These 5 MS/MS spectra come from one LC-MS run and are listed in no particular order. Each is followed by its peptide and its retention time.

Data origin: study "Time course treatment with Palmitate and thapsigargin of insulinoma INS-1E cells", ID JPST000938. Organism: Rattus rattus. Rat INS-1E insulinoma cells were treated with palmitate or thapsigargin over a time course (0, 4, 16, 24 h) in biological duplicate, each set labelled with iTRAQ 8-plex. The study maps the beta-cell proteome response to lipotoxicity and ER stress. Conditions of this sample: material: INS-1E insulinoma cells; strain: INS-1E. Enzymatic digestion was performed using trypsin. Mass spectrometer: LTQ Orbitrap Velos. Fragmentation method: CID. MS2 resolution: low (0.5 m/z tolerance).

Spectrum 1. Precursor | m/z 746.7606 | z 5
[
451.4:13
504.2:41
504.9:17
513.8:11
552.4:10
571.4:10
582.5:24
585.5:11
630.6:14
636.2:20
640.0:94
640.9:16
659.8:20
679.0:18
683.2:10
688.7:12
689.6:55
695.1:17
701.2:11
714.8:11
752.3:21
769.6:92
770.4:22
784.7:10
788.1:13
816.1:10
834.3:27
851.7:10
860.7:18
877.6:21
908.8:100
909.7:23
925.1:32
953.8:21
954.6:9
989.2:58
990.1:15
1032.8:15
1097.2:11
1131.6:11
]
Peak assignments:
mz,ion
908.8,b18+++
640.0,y8++
769.6,y10++
989.2,b12++
689.6,y9++
504.2,y6++
925.1,b10++
582.5,y7++
877.6,y12++
953.8,b11++
752.3,b7++
679.0,b6++
860.7,b9++
1032.8,b13++
451.4,y1
585.5,y12+++
1097.2,b14++
513.8,b3++
571.4,b4++
552.4,y2
Putative peptide: (+304.21)-C(+57.02)K(+304.21)EDSQFSEEGASEC(+57.02)VDRPPC(+57.02)TTK(+304.21) (confidence 99%)
Elution time: 44.1 minutes

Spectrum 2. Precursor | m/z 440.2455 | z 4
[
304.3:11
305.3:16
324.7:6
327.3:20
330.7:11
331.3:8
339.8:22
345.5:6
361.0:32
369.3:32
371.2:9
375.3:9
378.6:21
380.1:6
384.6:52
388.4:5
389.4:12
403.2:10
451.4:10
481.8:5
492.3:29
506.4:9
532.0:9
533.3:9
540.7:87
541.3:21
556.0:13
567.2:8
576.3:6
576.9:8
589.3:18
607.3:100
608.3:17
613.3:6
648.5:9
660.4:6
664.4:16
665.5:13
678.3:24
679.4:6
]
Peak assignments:
mz,ion
607.3,y5
540.7,b4++
492.3,y4
678.3,y6
339.8,y6++
608.3,y5 13C
556.0,y7++
304.3,y5++
648.5,b3
533.3,b2
576.3,b5++
679.4,y6 13C
660.4,y6-H2O
613.3,y8++
Putative peptide: (+304.21)-DLDK(+304.21)ADGM(+15.99)IR (confidence 95%)
Elution time: 34.9 minutes

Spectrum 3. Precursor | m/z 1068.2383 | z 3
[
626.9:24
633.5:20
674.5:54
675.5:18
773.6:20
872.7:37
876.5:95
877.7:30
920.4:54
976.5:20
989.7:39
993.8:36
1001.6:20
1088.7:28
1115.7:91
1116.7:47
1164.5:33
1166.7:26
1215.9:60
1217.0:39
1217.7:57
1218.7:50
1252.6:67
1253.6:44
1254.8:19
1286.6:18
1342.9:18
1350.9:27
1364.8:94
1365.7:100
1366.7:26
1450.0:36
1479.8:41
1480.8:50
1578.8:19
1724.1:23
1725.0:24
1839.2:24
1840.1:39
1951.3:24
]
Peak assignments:
mz,ion
1365.7,y12
876.5,b5
1364.8,b9
1115.7,y10
1252.6,y11
1215.9,b18++
1217.7,b8
920.4,y16++
674.5,y6
1218.7,b8 13C
1116.7,y10 13C
1253.6,y11 13C
1479.8,y13
989.7,b6
872.7,y8
993.8,y17++
1164.5,y20++
877.7,b5 13C
1088.7,b7
1366.7,y12 13C
626.9,y11++
1725.0,b12 13C
1839.2,y16
1951.3,b14
1724.1,b12
976.5,b14++
1001.6,y9
633.5,b3
773.6,y7
1578.8,y14
675.5,y6 13C
Putative peptide: (+304.21)-SQLQDLVEFPYVNLHNEVVGIIESR (confidence 99%)
Elution time: 91.2 minutes

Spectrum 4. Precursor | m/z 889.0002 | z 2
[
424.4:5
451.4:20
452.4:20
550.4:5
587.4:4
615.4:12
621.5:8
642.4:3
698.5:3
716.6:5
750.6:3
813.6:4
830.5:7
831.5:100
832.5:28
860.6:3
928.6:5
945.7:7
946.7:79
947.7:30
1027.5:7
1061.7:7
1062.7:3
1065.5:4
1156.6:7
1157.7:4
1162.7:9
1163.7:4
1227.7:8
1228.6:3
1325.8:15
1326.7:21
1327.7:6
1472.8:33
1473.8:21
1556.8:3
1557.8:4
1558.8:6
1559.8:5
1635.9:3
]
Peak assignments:
mz,ion
831.5,b4
946.7,y6
947.7,y6 13C
1326.7,b9
452.4,b1
451.4,y1
1325.8,y9
615.4,b2
1162.7,y8
621.5,y3
1227.7,b8
1061.7,y7
1027.5,b6
1156.6,b7
1327.7,b9 13C
716.6,b3
550.4,y2
424.4,a1
813.6,b4-H2O
1163.7,y8 13C
587.4,a2
1157.7,b7 13C
1228.6,b8 13C
698.5,b3-H2O
750.6,y4
1062.7,y7 13C
Putative peptide: (+304.21)-FYTDPVEAVK(+304.21) (confidence 99%)
Elution time: 63.2 minutes

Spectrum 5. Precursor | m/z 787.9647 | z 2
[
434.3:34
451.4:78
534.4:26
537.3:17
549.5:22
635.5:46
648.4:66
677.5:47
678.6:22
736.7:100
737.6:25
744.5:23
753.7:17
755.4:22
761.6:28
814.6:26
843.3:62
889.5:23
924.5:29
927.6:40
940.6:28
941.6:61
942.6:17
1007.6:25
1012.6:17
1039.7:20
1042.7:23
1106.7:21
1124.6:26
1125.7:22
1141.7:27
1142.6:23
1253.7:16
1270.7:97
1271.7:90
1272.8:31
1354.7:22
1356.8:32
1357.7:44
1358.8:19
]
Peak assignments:
mz,ion
451.4,y1
648.4,b3
927.6,y5
434.3,b1
924.5,b5
1141.7,y7
814.6,y4
1124.6,b7
1007.6,b6-H2O
1042.7,y6
1142.6,y7 13C
1125.7,b7 13C
1106.7,b7-H2O
Putative peptide: (+304.21)-EVDIYTVK(+304.21) (confidence 99%)
Elution time: 55.4 minutes